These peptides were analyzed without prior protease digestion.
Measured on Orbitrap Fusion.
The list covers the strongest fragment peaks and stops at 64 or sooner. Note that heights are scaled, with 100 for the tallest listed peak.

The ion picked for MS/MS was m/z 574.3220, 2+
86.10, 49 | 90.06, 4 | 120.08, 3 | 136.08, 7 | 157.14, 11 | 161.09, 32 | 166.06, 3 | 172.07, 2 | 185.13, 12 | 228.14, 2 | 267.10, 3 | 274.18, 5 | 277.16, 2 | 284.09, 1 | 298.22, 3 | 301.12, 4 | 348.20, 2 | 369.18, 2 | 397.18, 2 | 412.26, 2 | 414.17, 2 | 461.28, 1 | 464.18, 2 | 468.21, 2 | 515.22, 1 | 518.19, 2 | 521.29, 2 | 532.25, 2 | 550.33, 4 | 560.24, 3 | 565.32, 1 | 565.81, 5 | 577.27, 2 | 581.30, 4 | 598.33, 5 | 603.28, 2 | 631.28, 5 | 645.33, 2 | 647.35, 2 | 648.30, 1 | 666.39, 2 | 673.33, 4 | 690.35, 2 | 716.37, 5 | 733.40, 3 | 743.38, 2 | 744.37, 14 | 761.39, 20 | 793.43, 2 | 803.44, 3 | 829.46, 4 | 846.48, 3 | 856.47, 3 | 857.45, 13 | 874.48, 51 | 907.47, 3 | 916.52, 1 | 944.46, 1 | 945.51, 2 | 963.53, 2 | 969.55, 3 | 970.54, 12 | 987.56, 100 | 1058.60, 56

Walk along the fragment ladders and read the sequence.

Precursor neutral mass is 1146.629 Da (m/z 574.3220, charge state 2+).

y series from the C-terminal end, starting value H2O + H+ (19.018):
y1 90.06: +71.04 = A
y2 161.09: +71.03 = A
y3 274.18: +113.09 = L/I
y5 550.33: +276.15 = tentatively L/I + Y, order unknown
y? 963.53: +413.20 = a stretch that the mass alone does not identify
From the final y ion to the whole peptide (MH+): 184.11 = tentatively A + L/I, order unknown

b series (read from the N-terminus; start 1.007, a proton):
b2 185.13: +184.12 = tentatively A + L/I, order unknown
b3 298.22: +113.09 = L/I
b4 412.26: +114.04 = N
b? 598.33: +186.07 = tentatively W, or A + D, or E + G, order unknown
b? 761.39: +163.06 = Y
b? 874.48: +113.09 = L/I
b? 987.56: +113.08 = L/I
b? 1058.60: +71.04 = A
From: last b ion; to: whole peptide (MH+ - H2O); difference: 71.03 = A

What the steps support is [gap 184.12]LN[gap 186.07]YLLAA; they leave the rest open. Each L may be isoleucine.

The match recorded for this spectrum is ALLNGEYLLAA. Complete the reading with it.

The gap of 184.12 is AL, calculated 184.121.
The gap of 186.07 is GE, calculated 186.064.
Total: 1146.628 Da calculated, 1146.629 Da from the precursor.

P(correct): 0.99
Explained peaks:
  90.06 y1
  161.09 y2
  274.18 y3
  550.33 y5
  963.53 y9
  185.13 b2
  298.22 b3
  412.26 b4
  598.33 b6
  761.39 b7
  874.48 b8
  987.56 b9
  1058.60 b10
  945.51 y9-H2O
  581.30 b6-NH3
  743.38 b7-H2O
  744.37 b7-NH3
  856.47 b8-H2O
  857.45 b8-NH3
  969.55 b9-H2O
  970.54 b9-NH3
  157.14 a2
  733.40 a7
  846.48 a8
  565.32 precursor-H2O^2
  565.81 precursor-NH3^2
  172.07 internal NG
  228.14 internal LN
  277.16 internal YL
  301.12 internal NGE
  461.28 internal YLLA
  464.18 internal NGEY
  86.10 immonium L/I
  136.08 immonium Y